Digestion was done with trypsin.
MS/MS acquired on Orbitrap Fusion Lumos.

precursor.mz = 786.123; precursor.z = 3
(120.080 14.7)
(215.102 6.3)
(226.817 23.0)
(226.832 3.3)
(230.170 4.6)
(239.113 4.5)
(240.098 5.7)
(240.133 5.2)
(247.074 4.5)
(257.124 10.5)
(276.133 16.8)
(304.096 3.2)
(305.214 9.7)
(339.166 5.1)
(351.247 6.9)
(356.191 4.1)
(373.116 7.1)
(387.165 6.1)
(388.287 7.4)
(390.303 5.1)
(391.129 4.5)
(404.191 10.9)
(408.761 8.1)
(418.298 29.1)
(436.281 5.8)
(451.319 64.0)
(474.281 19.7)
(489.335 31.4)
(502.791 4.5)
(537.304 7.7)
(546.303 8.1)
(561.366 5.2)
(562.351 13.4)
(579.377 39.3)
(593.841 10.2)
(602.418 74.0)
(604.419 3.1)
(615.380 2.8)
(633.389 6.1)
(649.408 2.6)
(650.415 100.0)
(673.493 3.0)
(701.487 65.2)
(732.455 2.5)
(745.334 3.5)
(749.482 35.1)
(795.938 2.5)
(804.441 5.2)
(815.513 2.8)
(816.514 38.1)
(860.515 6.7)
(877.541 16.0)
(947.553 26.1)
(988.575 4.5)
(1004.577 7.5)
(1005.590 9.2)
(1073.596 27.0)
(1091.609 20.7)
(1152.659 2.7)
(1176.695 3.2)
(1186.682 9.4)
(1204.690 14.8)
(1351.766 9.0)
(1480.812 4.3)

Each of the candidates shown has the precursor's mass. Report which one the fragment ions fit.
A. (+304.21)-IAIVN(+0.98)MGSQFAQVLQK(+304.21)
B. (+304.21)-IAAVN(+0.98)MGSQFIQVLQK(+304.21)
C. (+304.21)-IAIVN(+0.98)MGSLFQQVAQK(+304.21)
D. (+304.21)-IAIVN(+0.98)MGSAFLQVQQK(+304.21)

Chosen: C ((+304.21)-IAIVN(+0.98)MGSLFQQVAQK(+304.21)). b and y ions matched: 11 for A, 4 for B, 17 for C and 11 for D.

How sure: 0.99
Ion assignments: y_1 451.319, y_2 579.377, y_3 650.415, y_4 749.482, y_5 877.541, y_6 1005.590, y_7 1152.659, b_1 418.298, b_2 489.335, b_3 602.418, b_4 701.487, b_5 816.514, b_6 947.553, b_7 1004.577, b_8 1091.609, b_9 1204.690, b_10 1351.766, y_2-H2O 561.366, y_2-NH3 562.351, y_4-NH3 732.455, y_5-NH3 860.515, y_6-NH3 988.575, b_8-H2O 1073.596, b_9-H2O 1186.682, a_1 390.303, a_4 673.493, a_9 1176.695, int VN(+0.98) 215.102, int N(+0.98)M 247.074, int QQ 257.124, int FQ 276.133, int N(+0.98)MG 304.096, int QQV 356.191, int N(+0.98)MGS 391.129, int FQQ 404.191, imm F 120.080, intact tag 305.214